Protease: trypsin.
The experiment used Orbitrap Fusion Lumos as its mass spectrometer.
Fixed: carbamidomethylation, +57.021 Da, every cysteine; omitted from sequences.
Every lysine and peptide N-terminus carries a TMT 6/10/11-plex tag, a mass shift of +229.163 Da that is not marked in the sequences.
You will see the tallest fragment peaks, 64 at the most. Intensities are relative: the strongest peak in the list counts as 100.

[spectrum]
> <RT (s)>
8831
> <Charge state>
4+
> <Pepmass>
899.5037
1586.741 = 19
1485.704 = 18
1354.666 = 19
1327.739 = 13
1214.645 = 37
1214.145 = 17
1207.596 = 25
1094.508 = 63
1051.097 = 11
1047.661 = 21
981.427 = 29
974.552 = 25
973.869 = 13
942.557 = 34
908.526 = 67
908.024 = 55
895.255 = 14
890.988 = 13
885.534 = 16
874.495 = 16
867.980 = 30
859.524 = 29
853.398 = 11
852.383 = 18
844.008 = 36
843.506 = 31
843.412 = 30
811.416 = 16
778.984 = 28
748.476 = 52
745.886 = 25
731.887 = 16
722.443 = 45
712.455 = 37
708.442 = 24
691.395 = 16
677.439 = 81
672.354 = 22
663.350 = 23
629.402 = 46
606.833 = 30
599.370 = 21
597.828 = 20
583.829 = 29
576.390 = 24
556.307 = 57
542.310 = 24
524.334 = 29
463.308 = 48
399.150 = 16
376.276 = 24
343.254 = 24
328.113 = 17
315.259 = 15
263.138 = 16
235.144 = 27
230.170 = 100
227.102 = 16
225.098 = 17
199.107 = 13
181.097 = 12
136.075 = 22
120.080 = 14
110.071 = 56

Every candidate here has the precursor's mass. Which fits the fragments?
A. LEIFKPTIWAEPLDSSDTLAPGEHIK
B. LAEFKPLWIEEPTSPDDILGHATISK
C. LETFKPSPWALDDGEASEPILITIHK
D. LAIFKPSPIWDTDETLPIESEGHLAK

(B)

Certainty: 0.99
Fragment ions: 110.071 H immonium; 120.080 F immonium; 230.170 whole tag; 315.259 a1; 328.113 int. PDD; 343.254 b1; 376.276 y1; 463.308 y2; 524.334 b5^2; 576.390 y3; 629.402 b7^2; 677.439 y4; 722.443 b8^2; 748.476 y5; 778.984 b9^2; 843.506 b10^2; 844.008 b10^2 isotope; 885.534 y6; 890.988 y15^2; 895.255 parent-NH3^4; 908.024 b11^2; 908.526 b11^2 isotope; 942.557 y7; 1047.661 b5; 1214.145 b17^2; 1214.645 b17^2 isotope